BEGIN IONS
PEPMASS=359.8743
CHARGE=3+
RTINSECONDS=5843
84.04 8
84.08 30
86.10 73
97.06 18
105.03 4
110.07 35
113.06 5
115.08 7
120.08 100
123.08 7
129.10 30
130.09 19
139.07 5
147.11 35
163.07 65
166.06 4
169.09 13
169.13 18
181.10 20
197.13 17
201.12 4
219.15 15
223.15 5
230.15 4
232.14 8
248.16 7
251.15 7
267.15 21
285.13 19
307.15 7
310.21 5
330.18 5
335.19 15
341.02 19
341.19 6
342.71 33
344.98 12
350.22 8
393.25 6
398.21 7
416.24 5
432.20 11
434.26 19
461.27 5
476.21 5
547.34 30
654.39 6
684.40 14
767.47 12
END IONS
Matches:
1. VFFHLVSTK [high]
PTMs: none; Formula: C53H80N12O12; Monoisotopic mass: 1076.6019 Da; Matched intensity: 63%; Backbone bonds with an ion: 7 of 8; Stretches of unproven order: V1-F2
Peak annotations: 147.11 y(1)+, 248.16 y(2)+, 335.19 y(3)+, 434.26 y(4)+, 547.34 y(5)+, 684.40 y(6)+, 342.71 y(6)++, 416.24 y(7)++, 129.10 y(1)-H2O+, 130.09 y(1)-NH3+, 230.15 y(2)-H2O+, 219.15 a(2)+, 223.15 int(HL-CO), 251.15 int(HL), 285.13 int(FH), 350.22 int(HLV), 398.21 int(FHL), 432.20 int(FFH), 84.08 imm K-NH3, 86.10 imm L/I, 110.07 imm H, 120.08 imm F

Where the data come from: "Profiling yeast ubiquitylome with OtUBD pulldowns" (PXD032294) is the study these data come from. Taxonomy: Saccharomyces cerevisiae. Sample details: material: whole cell lysate, affinity pulldown eluate; medium: YPD; time: mid-exponential phase. Digestion: trypsin. Data acquired on Q Exactive.